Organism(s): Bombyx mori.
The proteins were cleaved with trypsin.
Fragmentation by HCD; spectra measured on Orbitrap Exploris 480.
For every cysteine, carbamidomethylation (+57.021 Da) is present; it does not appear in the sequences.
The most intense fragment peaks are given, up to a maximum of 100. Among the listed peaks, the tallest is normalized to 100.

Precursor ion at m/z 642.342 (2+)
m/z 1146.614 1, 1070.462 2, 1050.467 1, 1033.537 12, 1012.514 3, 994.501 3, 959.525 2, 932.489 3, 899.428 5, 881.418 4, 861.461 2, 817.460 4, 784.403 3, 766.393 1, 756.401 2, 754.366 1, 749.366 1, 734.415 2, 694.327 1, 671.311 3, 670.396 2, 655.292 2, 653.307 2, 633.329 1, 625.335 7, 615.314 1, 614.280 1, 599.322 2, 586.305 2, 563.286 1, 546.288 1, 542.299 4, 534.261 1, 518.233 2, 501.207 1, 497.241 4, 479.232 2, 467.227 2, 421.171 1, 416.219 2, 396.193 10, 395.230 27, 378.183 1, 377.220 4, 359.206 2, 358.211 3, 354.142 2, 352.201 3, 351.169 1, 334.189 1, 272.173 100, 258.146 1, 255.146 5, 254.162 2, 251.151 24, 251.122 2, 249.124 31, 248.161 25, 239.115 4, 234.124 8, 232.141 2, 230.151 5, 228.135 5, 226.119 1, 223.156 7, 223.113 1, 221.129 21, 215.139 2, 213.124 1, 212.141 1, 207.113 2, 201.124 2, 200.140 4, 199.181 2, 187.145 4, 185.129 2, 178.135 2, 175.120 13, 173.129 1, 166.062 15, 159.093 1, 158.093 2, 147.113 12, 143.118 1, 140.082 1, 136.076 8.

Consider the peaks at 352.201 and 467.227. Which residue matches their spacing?
Gap: 115.026 | Match: aspartate (D) | Residue mass: 115.027

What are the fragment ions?
175.120	y1 +R
272.173	y2 +P
670.396	y6
817.460	y7 +F
932.489	y8 +D
1033.537	y9 +T
251.151	b2 +IH
352.201	b3 +T
467.227	b4 +D
784.403	b7 +FGI
1012.514	b9 +ID
158.093	y1-NH3
254.162	y2-H2O
255.146	y2-NH3
334.189	b3-H2O
653.307	b6-H2O
766.393	b7-H2O
994.501	b9-H2O
223.156	a2
239.115	internal-HT
354.142	internal-HTD
421.171	internal-TDFG

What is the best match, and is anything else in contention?
IHTDFGIIDPR
Estimated confidence: 0.99

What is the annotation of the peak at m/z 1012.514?
mz=1012.514; ion=b9; description=the first 9 residues (IHTDFGIID), charge 1+